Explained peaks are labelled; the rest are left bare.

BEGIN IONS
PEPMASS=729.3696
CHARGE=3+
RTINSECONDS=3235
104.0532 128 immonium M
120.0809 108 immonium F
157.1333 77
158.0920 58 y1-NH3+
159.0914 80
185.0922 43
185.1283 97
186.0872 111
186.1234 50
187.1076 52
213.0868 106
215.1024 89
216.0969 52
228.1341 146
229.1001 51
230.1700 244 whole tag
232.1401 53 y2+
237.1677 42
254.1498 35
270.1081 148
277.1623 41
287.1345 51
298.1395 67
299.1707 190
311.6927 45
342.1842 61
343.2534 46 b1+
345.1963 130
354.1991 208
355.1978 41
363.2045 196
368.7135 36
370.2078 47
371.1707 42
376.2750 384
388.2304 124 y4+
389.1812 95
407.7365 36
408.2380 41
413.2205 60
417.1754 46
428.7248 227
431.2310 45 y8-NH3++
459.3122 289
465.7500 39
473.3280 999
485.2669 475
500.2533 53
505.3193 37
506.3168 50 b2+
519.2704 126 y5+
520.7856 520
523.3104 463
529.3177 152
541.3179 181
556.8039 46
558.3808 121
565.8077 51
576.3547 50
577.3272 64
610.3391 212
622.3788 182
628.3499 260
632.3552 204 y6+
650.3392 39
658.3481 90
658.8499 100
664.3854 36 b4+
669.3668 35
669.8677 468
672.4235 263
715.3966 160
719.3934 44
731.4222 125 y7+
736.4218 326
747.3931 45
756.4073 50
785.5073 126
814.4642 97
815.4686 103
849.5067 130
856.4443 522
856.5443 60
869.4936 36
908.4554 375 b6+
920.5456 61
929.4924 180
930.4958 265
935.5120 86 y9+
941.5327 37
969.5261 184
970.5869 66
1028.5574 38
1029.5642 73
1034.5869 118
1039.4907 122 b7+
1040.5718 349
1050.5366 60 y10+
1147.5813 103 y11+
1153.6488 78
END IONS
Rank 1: [TMT6plex]-LYASEDMPDGFVIMGVGR
Confidence in the match: 90%
Not ruled out: -
PTMs: a TMT 6/10/11-plex tag on the N-terminus; Formula: C94[13C]4H153N22[15N]O29S2; Error: +5.4 ppm; Explained intensity: 15%; Species: Oceanidesulfovibrio marinus; Order not fixed by the main ion series: A3-S4, E5-D6, G10-F11, G15-V16, G17-R18
Likely also present: [TMT6plex]-DPVSPMLAINALNVM[Oxidation]K[TMT6plex] (3+, m/z 729.75): y1+ (376.2750), y2+ (523.3104), b3+ (541.3179), y3+ (622.3788), b4+ (628.3499), y4+ (736.4218), y5+ (849.5067), b6+ (856.4443), y6+ (920.5456), b7+ (969.5261), y7+ (1034.5869), b9+ (1153.6488)

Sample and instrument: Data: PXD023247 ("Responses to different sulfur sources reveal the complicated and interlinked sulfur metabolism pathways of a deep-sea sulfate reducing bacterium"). Species of origin: Oceanidesulfovibrio marinus. Recorded for this sample: run type: fraction series; strain: CS1; material: cells. enzyme=trypsin. How were the spectra acquired? On Q Exactive Plus, using HCD.